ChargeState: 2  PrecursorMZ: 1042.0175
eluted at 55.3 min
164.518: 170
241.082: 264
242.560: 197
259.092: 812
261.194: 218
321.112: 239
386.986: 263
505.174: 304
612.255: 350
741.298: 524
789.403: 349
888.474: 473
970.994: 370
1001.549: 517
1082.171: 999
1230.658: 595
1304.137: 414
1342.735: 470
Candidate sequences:
1) [Gln->pyro-Glu]-QLEEEEIDIIVAEIEAEK	90%
Calculated monoisotopic mass: 2082.0256 Da
Precursor mass error: -2.5 ppm
Matched intensity: 29%
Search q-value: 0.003
Species: Arabidopsis thaliana
Order taken from the database: Q1-E5, I7-I9, A12-K18
Marked peaks: {"741.298": "b6", "1001.549": "y9", "888.474": "y8", "612.255": "b5", "789.403": "y7"}

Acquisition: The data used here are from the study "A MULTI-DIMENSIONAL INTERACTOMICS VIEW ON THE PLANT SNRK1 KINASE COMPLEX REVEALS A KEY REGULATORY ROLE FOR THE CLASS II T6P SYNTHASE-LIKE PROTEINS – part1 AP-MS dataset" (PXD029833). The origin of the sample is Arabidopsis thaliana. Proteolysis: trypsin.